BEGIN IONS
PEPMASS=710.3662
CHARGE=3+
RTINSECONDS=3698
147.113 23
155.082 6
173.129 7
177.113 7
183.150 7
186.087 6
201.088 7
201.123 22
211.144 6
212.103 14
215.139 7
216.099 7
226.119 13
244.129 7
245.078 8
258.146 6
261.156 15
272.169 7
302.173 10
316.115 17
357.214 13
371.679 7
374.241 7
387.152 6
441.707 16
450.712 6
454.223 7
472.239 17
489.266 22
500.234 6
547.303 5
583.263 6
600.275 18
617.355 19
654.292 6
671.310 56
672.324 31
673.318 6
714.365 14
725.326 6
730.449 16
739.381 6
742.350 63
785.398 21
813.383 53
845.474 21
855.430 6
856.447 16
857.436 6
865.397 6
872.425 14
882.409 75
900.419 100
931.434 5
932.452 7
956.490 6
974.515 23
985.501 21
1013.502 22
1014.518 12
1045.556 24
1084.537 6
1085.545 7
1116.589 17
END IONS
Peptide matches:
* [+43.0058]-AERAEAAASLAAEDLKDINK (85%)
Modified residues: carbamylation on the N-terminus
Peak identities:
b9 900.419
b9-H2O 882.409
b7 742.350
b6 671.310
b8 813.383
y9 1045.556
y8 974.515
y1 147.113
b10 1013.502
int(SL) 201.123
y4 489.266
a10 985.501
y7 845.474
y5 617.355
b5 600.275
y4-NH3 472.239
y10 1116.589
int(AED) 316.115
y6 730.449
b9-H2O++ 441.707
y17-H2O++ 856.447
y2 261.156
a9 872.425
y3-NH3 357.214
int(ED) 245.078
int(SL-CO) 173.129
b7++ 371.679
y2-NH3 244.129
a2 216.099
int(AE) 201.088
y3 374.241
b11 13C 1085.545
b9++ 450.712
b7-NH3 725.326
int(AAED) 387.152
b6-NH3 654.292
b11 1084.537

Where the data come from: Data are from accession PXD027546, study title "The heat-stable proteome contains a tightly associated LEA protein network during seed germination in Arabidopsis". organism=Arabidopsis thaliana. Sample details: strain: Col-0; genotype: wild type; extract: heat-stable protein fraction. Peptides were produced with trypsin as the protease. These are HCD spectra acquired on Q Exactive HF.